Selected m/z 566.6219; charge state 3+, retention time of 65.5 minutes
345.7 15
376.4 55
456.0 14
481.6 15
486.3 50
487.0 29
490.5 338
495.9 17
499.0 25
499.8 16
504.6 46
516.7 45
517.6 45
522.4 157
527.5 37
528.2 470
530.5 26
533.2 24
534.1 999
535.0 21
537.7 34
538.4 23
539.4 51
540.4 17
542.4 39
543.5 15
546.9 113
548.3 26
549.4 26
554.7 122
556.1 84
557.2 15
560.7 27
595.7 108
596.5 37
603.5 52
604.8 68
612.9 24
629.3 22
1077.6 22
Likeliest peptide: [TMT6plex]-DNPSGT[Phospho]EAQLK[TMT6plex], 40%; alternatively [TMT6plex]-DNPS[Phospho]GTEAQLK[TMT6plex], 5%; alternatively other, 55%
Observed mass: 1696.844 Da
Annotation, assuming the first: 376.4 -> y1+ | 538.4 -> b3-H2O+ | 612.9 -> b10-H3PO4++ | 528.2 -> a3+ or y7++ | 556.1 -> b3+ or b9-H3PO4++ | 534.1 -> precursor-H3PO4+++

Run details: Material from Mus musculus was analysed. Sample details: material: striatum; treatment: L-DOPA; extract: phosphopeptide enrichment (Fe-NTA). Proteins were cut into peptides with trypsin. MS instrument: Orbitrap Fusion | fragmentation: CID. Fragment masses are of low resolution, good to about 0.5 m/z.